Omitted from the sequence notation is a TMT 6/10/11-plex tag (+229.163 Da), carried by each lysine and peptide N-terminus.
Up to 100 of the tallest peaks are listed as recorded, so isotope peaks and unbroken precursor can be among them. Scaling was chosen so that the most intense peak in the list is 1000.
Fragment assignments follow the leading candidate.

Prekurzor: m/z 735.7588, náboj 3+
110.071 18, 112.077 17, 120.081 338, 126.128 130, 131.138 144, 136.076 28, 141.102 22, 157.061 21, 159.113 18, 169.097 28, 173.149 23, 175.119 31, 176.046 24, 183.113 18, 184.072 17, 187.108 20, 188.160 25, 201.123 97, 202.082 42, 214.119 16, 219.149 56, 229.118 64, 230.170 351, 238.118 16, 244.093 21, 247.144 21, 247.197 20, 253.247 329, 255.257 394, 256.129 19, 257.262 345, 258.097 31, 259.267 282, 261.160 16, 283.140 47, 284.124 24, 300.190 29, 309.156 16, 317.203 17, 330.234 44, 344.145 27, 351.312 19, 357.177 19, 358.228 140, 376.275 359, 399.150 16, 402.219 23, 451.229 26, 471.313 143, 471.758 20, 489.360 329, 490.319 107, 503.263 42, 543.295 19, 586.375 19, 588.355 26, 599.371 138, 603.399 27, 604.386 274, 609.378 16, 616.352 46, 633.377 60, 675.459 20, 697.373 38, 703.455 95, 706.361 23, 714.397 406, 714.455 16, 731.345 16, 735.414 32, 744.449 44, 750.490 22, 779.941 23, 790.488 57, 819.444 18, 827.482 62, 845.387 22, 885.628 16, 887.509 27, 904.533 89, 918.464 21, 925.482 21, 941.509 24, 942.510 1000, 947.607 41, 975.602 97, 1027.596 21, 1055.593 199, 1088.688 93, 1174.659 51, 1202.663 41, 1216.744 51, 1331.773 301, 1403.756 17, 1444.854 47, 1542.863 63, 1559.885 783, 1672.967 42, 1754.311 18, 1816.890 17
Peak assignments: 120.081 Imm-F | 126.128 reporter ion | 131.138 reporter ion | 159.113 internal-SV-CO | 169.097 internal-SV-H2O | 184.072 internal-NS-H2O | 187.108 internal-SV | 201.123 internal-DL-CO | 202.082 internal-NS | 214.119 internal-VN | 219.149 internal-FV-CO | 229.118 internal-DL | 230.170 tag ion | 244.093 internal-QD | 247.144 internal-FV | 261.160 internal-LF | 330.234 a1 | 344.145 internal-DLD | 357.177 internal-LQD | 358.228 b1 | 376.275 y1 | 471.313 b2 | 489.360 y2 | 586.375 y3-H2O | 599.371 b3 | 604.386 y3 | 697.373 b4-NH3 | 703.455 y4 | 714.397 b4 | 790.488 y5 | 827.482 b5 | 887.509 y6-NH3 | 904.533 y6 | 925.482 b6-NH3 | 942.510 b6 | 1027.596 a7 | 1055.593 b7 | 1174.659 a8 | 1202.663 b8
Potential peptides: {"QLQDLDLFVNSVDLK": 0.50, "QLQDLDIFVNSVDIK": 0.50}
Observed mass: 2204.255 Da

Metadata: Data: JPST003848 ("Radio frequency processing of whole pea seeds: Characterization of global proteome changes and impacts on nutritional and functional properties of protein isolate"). Sample from Lathyrus oleraceus subsp. oleraceus. Recorded for this sample: material: seed protein isolate. The proteins were cleaved with trypsin. Data acquired on Q Exactive.